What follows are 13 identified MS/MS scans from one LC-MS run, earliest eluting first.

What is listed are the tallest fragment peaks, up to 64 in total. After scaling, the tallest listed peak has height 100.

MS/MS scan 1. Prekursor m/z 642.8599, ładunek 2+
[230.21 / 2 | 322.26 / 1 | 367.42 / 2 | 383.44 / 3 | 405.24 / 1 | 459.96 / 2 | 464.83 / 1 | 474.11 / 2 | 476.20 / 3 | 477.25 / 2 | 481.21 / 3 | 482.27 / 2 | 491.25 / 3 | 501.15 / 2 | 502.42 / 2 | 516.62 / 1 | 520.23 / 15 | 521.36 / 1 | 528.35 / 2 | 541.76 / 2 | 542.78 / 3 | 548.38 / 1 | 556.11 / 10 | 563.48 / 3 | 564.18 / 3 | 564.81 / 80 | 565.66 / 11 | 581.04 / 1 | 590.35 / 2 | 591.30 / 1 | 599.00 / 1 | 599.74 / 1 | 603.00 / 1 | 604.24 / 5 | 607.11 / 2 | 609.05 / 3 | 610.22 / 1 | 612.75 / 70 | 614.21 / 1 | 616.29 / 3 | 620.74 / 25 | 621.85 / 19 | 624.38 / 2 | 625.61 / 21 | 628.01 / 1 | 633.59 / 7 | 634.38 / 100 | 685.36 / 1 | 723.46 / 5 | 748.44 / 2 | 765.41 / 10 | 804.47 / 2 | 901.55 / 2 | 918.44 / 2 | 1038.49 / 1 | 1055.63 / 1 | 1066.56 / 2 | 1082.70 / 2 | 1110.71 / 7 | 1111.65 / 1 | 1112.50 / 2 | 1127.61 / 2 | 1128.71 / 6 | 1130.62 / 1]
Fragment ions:
b1+ 367.42
y7++ 459.96
b2+ 481.21
y4+ 520.23
y4+ isotope 521.36
b7++ 556.11
b4-NH3+ 748.44
b4+ 765.41
y7-NH3+ 901.55
y7+ 918.44
a7+ 1082.70
b7+ 1110.71
b7+ isotope 1111.65
Top hit: [+229.1629]-HNQRPTFR
Conf.: very strong
Calculated monoisotopic mass: 1283.7050 Da
Error: +0.2 ppm
Protein's organism: Homo sapiens

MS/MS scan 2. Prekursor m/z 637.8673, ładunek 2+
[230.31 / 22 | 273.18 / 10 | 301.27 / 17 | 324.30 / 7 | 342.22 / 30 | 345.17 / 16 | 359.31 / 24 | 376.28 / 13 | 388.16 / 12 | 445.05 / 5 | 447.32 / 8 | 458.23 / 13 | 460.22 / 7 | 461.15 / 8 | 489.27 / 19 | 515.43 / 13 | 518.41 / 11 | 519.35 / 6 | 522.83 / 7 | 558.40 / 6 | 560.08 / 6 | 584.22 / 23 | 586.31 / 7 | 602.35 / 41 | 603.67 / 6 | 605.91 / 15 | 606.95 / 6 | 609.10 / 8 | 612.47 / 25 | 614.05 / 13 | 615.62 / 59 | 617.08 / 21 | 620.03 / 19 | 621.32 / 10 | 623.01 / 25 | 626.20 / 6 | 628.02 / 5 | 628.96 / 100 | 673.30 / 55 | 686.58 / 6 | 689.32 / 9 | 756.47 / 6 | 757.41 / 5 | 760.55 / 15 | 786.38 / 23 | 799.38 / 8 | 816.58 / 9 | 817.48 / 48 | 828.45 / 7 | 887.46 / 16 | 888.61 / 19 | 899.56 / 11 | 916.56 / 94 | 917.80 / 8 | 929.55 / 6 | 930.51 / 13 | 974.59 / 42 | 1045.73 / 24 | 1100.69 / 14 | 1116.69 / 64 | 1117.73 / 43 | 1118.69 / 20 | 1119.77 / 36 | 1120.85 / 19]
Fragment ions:
a1+ 273.18
b1+ 301.27
y3-NH3+ 342.22
y3+ 359.31
b2+ 388.16
y4+ 458.23
b3+ 489.27
y5+ 515.43
y6+ or b4+ 602.35
parent-H2O++ 628.96
y7+ 673.30
b6+ 760.55
y8+ 786.38
b7-H2O+ 799.38
b7+ 817.48
y9+ 887.46
b8+ 916.56
y10+ 974.59
b10+ 1100.69
Top hit: [+229.1629]-ASTLASGVPSR
Conf.: very strong
Calculated monoisotopic mass: 1273.7193 Da
Error: +0.6 ppm

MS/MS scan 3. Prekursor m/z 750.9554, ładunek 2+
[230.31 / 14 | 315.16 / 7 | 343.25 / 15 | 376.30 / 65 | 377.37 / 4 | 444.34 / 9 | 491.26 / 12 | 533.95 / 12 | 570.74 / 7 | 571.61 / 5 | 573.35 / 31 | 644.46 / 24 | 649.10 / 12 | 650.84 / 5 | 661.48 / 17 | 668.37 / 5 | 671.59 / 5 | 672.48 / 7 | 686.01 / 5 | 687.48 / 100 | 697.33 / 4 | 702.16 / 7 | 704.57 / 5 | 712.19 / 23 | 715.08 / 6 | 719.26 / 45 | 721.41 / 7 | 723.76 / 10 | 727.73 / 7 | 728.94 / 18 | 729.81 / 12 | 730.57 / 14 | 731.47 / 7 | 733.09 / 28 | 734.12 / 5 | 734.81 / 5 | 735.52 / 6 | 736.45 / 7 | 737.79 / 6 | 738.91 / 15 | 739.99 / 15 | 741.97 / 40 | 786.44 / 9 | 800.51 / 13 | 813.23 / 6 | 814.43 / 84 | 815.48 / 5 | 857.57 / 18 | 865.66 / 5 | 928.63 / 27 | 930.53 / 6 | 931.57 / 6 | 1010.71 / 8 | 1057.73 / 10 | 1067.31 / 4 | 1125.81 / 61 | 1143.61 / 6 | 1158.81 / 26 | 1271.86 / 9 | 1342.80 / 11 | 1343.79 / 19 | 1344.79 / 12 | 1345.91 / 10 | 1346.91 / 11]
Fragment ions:
a1+ 315.16
b1+ 343.25
y1+ 376.30
y1+ isotope 377.37
b2+ 444.34
y2+ 491.26
b3+ 573.35
b4+ 644.46
y4+ 687.48
parent-H2O++ 741.97
b5+ 814.43
b5+ isotope 815.48
y5+ 857.57
y6+ 928.63
b7+ 1010.71
y7+ 1057.73
b8+ 1125.81
y8+ 1158.81
Top hit: [+229.1629]-LTEAK[+42.0106]PVDK[+229.1629]
Conf.: very strong
Calculated monoisotopic mass: 1499.8965 Da
Error: -0.2 ppm
Protein's organism: Homo sapiens

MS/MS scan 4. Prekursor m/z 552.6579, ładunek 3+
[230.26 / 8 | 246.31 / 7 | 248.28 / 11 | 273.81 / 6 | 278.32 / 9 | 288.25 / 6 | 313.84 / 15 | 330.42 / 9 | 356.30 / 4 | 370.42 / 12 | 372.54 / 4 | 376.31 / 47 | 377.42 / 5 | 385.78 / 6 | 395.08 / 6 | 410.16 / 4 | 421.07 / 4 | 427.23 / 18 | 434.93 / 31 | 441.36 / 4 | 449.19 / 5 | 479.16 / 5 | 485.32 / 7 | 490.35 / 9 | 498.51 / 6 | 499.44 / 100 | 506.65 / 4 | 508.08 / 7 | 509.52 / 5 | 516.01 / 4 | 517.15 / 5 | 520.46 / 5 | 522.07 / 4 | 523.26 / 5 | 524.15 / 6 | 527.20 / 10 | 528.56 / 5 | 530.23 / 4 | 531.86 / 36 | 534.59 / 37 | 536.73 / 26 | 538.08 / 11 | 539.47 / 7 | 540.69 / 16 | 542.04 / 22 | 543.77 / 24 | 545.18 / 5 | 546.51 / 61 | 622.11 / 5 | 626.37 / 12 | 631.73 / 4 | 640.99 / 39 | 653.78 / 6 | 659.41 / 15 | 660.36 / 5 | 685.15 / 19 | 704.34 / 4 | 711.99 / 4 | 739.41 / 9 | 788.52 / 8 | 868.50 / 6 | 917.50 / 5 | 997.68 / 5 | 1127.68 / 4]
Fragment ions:
y2++ 273.81
b3++ 278.32
b4++ 313.84
y3++ 330.42
b5++ 370.42
y1+ 376.31
y1+ isotope 377.42
b6++ 434.93
b7-H2O++ 490.35
b7++ 499.44
y6++ 516.01
y2+ 546.51
b4+ 626.37
b9++ 640.99
y3+ 659.41
y3+ isotope 660.36
b5+ 739.41
y4+ 788.52
b6+ 868.50
y5+ 917.50
Top hit: [+229.1629]-MGHALEEIK[+42.0106]K[+229.1629]
Conf.: very strong
Calculated monoisotopic mass: 1654.9482 Da
Error: +2.2 ppm
Protein's organism: Homo sapiens

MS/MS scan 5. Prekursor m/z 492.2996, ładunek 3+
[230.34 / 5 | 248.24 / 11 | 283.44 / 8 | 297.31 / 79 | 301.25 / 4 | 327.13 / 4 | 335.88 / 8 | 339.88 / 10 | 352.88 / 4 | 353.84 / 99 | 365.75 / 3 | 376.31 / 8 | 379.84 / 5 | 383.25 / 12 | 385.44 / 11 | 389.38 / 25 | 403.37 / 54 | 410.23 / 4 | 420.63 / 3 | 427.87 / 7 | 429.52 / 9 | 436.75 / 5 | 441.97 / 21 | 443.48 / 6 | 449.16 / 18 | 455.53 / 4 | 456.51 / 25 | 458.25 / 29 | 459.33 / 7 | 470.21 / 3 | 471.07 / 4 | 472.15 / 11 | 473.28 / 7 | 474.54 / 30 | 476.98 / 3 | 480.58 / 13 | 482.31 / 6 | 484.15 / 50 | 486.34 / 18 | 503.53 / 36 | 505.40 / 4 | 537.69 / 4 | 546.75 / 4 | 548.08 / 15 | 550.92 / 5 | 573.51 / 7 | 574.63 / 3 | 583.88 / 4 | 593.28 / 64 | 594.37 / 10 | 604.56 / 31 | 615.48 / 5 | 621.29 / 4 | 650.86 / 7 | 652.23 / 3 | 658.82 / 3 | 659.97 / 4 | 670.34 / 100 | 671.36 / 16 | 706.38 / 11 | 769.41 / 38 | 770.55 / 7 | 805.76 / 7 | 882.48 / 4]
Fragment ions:
b3++ 297.31
y5++ 335.88
b4++ 353.84
y6-H2O++ 376.31
y3+ 383.25
y6++ 385.44
b5++ 403.37
y7++ 441.97
b2+ 456.51
y4+ 484.15
parent-H2O+++ 486.34
b3+ 593.28
b3+ isotope 594.37
b8++ 615.48
b9++ 650.86
y5+ 670.34
y5+ isotope 671.36
b4+ 706.38
y6+ 769.41
y6+ isotope 770.55
y7+ 882.48
Top hit: [+229.1629]-LLHLVWTHAR
Conf.: very strong
Calculated monoisotopic mass: 1473.8771 Da
Error: -0.1 ppm
Protein's organism: Homo sapiens

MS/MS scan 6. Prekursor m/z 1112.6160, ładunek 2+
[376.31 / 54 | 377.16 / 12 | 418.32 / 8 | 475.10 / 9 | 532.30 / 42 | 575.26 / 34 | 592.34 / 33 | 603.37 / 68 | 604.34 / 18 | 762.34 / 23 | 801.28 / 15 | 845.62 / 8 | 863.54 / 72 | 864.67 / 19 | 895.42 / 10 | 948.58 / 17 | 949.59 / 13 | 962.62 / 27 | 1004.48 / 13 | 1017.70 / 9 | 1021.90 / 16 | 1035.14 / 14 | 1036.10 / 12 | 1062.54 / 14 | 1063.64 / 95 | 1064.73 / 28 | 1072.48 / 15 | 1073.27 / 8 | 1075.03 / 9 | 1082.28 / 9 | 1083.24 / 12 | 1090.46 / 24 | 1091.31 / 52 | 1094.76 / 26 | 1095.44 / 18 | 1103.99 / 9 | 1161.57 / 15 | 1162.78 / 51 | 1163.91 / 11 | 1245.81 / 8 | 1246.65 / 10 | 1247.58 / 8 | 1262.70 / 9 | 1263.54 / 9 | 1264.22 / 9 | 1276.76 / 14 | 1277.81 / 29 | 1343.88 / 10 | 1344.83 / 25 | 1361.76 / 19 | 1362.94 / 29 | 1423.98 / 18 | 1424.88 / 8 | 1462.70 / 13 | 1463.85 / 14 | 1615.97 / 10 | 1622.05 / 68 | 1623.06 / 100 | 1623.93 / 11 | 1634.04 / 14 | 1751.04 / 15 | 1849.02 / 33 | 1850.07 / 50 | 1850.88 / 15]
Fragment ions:
y1+ 376.31
y1+ isotope 377.16
b2+ 418.32
b4+ 532.30
y3+ 592.34
b5+ 603.37
b5+ isotope 604.34
y5-H2O+ 845.62
y5+ 863.54
y5+ isotope 864.67
b8+ 948.58
b8+ isotope 949.59
y6+ 962.62
b9+ 1062.54
y7+ 1063.64
y7+ isotope 1064.73
b10+ 1161.57
y8+ 1162.78
y8+ isotope 1163.91
b11+ 1262.70
y9+ 1276.76
b12-NH3+ 1344.83
b12+ 1361.76
y10+ 1423.98
y10+ isotope 1424.88
b13+ 1462.70
b13+ isotope 1463.85
b14-NH3+ 1615.97
y12+ 1622.05
b16+ 1849.02
Top hit: [+229.1629]-STGGAPTFNVTVTK[+42.0106]TDK[+229.1629]
Conf.: very strong
Calculated monoisotopic mass: 2223.2153 Da
Error: +1.0 ppm
Protein's organism: Homo sapiens

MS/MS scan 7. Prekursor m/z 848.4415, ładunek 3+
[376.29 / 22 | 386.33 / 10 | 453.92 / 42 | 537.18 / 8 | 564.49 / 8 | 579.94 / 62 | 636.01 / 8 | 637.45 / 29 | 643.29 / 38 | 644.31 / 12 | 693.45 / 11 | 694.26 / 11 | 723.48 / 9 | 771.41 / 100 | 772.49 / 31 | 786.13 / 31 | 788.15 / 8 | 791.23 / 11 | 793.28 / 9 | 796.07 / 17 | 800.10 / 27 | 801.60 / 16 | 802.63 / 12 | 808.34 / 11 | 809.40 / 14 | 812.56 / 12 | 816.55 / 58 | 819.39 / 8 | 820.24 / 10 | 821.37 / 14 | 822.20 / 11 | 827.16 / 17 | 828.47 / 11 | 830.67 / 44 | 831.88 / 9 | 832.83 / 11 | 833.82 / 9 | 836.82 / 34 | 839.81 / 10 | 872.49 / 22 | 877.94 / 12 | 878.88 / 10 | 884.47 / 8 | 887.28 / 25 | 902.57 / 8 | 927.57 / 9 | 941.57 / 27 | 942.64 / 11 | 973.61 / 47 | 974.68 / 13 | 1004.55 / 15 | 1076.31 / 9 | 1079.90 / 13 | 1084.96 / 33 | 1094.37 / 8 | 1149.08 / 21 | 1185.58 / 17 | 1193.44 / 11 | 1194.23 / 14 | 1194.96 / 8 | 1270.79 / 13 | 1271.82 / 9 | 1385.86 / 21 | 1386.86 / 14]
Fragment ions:
y7++ 386.33
y10++ 564.49
b4+ 643.29
b4+ isotope 644.31
y7+ 771.41
y7+ isotope 772.49
y15++ 786.13
b14-H2O++ 821.37
b14++ 830.67
y16++ 836.82
b6+ 872.49
b15-H2O++ 877.94
y8+ 884.47
b15++ 887.28
y9+ 941.57
y9+ isotope 942.64
b7+ 973.61
b7+ isotope 974.68
b21++ 1185.58
Top hit: [+229.1629]-NVTVTQTPSSGDWGLPNSK[+42.0106]AGR
Conf.: strong
Calculated monoisotopic mass: 2542.2979 Da
Error: +1.9 ppm
Protein's organism: Homo sapiens

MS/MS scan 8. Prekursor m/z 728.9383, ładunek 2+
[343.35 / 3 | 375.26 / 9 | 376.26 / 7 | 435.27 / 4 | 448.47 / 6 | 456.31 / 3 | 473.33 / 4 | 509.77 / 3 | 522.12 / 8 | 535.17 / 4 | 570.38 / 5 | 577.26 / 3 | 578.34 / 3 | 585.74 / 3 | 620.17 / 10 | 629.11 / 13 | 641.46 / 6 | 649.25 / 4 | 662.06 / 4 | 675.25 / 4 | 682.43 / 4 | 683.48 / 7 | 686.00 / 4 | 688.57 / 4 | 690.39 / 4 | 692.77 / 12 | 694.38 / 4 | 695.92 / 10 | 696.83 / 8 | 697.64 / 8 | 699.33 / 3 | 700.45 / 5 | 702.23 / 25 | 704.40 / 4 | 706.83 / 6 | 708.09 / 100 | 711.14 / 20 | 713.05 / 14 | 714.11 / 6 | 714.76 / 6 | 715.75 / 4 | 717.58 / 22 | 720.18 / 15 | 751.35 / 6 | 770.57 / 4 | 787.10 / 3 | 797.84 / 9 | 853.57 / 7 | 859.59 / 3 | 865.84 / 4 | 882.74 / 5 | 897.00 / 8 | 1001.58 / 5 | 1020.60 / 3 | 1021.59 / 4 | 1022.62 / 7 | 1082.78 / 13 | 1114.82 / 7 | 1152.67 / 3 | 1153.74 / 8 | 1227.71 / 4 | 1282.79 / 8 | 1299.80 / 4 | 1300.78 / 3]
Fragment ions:
b1+ 343.35
y3+ 375.26
b2+ 456.31
y4-NH3+ 473.33
b3+ 570.38
b4+ 683.48
parent-H2O++ 720.18
b5+ 853.57
y8+ 1001.58
b7+ 1082.78
b8-NH3+ 1152.67
b9+ 1282.79
Top hit: [+229.1629]-LLNLK[+42.0106]NDSLR
Conf.: very strong
Calculated monoisotopic mass: 1455.8612 Da
Error: +0.6 ppm
Protein's organism: Homo sapiens

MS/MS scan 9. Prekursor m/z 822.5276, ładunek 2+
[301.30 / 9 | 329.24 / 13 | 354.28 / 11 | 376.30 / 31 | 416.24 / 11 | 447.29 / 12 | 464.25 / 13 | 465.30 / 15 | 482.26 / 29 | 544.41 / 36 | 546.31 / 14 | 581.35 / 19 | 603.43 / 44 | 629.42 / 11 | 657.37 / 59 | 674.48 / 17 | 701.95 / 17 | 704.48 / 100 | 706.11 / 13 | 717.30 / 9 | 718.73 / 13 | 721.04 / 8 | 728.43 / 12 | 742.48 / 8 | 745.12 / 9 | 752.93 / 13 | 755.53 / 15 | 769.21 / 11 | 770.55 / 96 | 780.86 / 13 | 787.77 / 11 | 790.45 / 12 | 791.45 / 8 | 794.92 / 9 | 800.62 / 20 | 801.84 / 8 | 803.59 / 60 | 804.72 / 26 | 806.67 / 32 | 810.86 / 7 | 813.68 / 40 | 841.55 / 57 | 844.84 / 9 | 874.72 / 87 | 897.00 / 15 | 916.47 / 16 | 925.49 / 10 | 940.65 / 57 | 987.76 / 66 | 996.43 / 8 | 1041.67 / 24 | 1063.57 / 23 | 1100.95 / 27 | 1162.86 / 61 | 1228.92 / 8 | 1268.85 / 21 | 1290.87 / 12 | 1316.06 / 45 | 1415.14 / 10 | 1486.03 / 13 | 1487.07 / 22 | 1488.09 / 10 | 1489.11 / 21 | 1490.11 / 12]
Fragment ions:
a1+ 301.30
b1+ 329.24
y1+ 376.30
b2+ 416.24
b3+ 544.41
y2+ 546.31
y3+ 603.43
a4+ 629.42
b4+ 657.37
y4+ 704.48
b5+ 770.55
y5+ 803.59
y5+ isotope 804.72
parent-H2O++ 813.68
b6+ 841.55
y6+ 874.72
b7+ 940.65
y7+ 987.76
b8+ 1041.67
y9+ 1228.92
b10+ 1268.85
y10+ 1316.06
Top hit: [+229.1629]-VSQLLAVTGK[+42.0106]K[+229.1629]
Conf.: very strong
Calculated monoisotopic mass: 1643.0387 Da
Error: +1.2 ppm
Protein's organism: Homo sapiens

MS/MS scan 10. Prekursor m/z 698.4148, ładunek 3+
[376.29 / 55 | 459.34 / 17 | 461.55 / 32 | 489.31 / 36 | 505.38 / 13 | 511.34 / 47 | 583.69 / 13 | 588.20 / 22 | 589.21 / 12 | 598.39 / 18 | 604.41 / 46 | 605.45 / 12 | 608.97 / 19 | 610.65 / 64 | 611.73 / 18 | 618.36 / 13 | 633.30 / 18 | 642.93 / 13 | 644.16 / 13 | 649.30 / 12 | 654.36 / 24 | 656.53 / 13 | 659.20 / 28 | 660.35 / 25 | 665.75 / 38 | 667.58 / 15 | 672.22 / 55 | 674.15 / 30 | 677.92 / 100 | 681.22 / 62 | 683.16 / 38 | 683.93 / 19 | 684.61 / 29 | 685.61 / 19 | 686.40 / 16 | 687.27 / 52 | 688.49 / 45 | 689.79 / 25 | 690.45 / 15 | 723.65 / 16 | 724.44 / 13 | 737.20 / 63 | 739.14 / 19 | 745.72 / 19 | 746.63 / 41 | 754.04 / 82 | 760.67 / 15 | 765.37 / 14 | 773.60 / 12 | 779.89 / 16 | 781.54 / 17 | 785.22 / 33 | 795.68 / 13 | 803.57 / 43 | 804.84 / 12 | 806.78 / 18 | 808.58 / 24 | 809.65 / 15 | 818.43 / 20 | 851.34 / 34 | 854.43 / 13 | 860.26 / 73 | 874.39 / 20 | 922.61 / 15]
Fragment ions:
y3+ 459.34
b8++ 511.34
y4+ 588.20
b4+ 598.39
b10++ 610.65
y5+ 659.20
b6+ 808.58
b6+ isotope 809.65
y7+ 874.39
Top hit: [+229.1629]-VLGVPIIVQASQAEK[+42.0106]NR
Conf.: strong
Calculated monoisotopic mass: 2092.2207 Da
Error: +0.9 ppm
Protein's organism: Homo sapiens

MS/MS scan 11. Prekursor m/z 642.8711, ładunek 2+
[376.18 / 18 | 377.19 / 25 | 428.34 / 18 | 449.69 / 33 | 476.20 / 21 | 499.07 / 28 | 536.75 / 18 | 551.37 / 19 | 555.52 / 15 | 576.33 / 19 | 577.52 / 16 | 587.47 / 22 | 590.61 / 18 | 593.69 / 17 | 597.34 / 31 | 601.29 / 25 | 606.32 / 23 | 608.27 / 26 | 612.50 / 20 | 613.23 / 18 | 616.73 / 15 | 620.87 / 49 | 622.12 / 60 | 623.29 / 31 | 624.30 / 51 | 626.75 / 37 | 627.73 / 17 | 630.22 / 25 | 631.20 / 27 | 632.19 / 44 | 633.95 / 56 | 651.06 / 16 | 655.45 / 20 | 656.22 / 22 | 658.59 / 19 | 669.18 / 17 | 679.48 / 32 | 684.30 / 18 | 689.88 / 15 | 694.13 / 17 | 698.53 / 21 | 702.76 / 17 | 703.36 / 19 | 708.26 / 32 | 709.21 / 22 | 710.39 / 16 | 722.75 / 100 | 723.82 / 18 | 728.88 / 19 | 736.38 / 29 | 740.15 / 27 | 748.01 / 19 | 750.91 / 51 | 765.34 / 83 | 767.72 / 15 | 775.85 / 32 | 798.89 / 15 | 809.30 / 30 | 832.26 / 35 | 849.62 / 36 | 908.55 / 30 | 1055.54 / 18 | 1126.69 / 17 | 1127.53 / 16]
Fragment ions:
b1+ 377.19
b2+ 476.20
parent-H2O++ 633.95
b4+ 736.38
y6+ 809.30
b5+ 849.62
y7+ 908.55
Top hit: [+229.1629]-FVFLLC[+57.0215]TR
Conf.: strong
Calculated monoisotopic mass: 1283.7263 Da
Error: +1.0 ppm

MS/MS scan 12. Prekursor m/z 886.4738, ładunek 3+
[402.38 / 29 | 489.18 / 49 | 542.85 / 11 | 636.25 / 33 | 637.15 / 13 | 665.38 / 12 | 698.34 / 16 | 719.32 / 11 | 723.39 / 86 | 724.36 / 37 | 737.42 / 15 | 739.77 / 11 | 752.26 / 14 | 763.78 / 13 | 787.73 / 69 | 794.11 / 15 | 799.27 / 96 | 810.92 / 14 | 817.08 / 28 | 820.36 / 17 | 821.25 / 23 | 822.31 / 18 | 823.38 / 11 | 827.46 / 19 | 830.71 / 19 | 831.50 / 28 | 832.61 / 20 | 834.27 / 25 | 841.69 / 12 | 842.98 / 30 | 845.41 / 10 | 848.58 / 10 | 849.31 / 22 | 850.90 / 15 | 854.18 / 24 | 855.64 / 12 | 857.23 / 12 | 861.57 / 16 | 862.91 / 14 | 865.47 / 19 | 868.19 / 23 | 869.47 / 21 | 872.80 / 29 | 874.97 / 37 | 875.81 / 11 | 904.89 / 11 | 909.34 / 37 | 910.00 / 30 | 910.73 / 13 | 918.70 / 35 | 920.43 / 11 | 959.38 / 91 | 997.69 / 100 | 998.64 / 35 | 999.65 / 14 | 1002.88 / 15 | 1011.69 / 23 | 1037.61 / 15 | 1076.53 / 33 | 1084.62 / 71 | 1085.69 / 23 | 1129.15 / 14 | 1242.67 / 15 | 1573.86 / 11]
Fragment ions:
y3+ 402.38
y4+ 489.18
y5+ 636.25
y5+ isotope 637.15
b4+ 698.34
y6+ 723.39
y6+ isotope 724.36
b11++ 737.42
y13++ 787.73
b12++ 810.92
b5+ 827.46
b13++ 874.97
y8+ 909.34
b14++ 918.70
b7+ 997.69
b7+ isotope 998.64
b16++ 1011.69
y9+ 1037.61
b8+ 1084.62
b8+ isotope 1085.69
y13+ 1573.86
Top hit: [+229.1629]-ILELEGISPEYFQSVSFSGK[+42.0106]R
Conf.: very strong
Calculated monoisotopic mass: 2656.3951 Da
Error: +1.7 ppm
Protein's organism: Homo sapiens

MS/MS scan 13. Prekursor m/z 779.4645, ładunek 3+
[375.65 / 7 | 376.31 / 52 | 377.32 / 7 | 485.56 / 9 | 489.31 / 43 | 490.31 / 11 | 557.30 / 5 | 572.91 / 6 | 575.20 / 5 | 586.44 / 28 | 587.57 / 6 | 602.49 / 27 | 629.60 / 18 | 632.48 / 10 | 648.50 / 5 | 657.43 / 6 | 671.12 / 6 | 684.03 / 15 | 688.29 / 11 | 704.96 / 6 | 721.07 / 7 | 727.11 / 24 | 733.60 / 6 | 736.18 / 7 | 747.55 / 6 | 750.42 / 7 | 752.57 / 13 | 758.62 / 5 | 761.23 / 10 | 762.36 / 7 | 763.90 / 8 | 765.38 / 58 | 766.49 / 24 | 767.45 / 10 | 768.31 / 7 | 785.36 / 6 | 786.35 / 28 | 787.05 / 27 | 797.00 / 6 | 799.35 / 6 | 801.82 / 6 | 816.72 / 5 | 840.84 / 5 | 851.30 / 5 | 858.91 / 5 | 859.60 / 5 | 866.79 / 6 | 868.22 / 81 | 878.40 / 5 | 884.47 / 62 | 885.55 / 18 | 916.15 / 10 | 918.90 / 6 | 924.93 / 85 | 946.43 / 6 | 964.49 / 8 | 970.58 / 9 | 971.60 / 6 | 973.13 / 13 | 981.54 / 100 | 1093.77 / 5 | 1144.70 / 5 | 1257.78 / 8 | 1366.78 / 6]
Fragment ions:
y1+ 376.31
y1+ isotope 377.32
y2+ 489.31
y2+ isotope 490.31
b8++ 572.91
y3+ 602.49
b9++ 629.60
y10++ 727.11
y4-H2O+ 747.55
y4+ 765.38
y4+ isotope 766.49
b5+ 785.36
b12++ 786.35
b13-H2O++ 858.91
b13++ 868.22
b6+ 884.47
b6+ isotope 885.55
b14++ 924.93
b7-NH3+ 964.49
b7+ 981.54
b8+ 1144.70
b9+ 1257.78
Top hit: [+229.1629]-VGVWNVPYISNIYLIK[+229.1629]
Conf.: very strong
Calculated monoisotopic mass: 2335.3710 Da
Error: +0.3 ppm
Protein's organism: Homo sapiens

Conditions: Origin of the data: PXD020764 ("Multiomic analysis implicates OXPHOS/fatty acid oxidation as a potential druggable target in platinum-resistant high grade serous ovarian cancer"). Source species: Homo sapiens. The protease used was trypsin. For these measurements the instrument was Orbitrap Fusion and fragmentation was done by CID. The fragment scans are low resolution (about ±0.5 m/z).